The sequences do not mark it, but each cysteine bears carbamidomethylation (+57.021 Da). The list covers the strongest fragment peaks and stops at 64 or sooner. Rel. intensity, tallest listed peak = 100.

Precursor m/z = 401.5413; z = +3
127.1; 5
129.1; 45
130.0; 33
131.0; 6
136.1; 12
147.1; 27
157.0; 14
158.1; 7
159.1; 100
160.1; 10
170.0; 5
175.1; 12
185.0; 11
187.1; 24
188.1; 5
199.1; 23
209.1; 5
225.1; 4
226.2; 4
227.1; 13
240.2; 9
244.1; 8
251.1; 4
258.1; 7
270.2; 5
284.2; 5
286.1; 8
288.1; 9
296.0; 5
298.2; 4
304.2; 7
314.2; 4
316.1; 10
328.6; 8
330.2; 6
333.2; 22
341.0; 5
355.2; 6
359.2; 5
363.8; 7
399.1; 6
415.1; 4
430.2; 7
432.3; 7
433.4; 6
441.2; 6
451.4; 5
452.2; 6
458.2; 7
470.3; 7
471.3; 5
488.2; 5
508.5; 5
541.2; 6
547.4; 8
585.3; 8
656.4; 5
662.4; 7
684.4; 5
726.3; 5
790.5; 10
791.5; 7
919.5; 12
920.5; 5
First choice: VSPEKDDVWK
Assignment confidence: near certain, 99%
Formula: C54H83N13O18; Matched intensity: 46%; Backbone bonds with an ion: 8 of 9; Protein: Dopey family member 2 (DOPEY2, A0A0B8RTR8); Location: 609-618
Explained peaks: 159.1 [imm W]; 129.1 [y1-H2O+]; 147.1 [y1+]; 187.1 [b2+]; 333.2 [y2+]; 919.5 [y7+]; 790.5 [y6+]; 316.1 [y2-NH3+]; 547.4 [y4+]; 328.6 [b6++]; 432.3 [y3+]; 662.4 [y5+]; 791.5 [y6+ iso1]; 541.2 [b5+]; 656.4 [b6+]; 920.5 [y7+ iso1]; 284.2 [b3+]

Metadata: The sample is from Sus scrofa domesticus. Recorded for this sample: strain: Yorkshire; material: seminal plasma extracellular vesicles; extract: ultracentrifugation-isolated vesicles, urea lysis, FASP trypsin digest. Enzymatic digestion was performed using trypsin. Measured on Orbitrap Fusion (HCD). The fragment scans are low resolution (about ±0.5 m/z).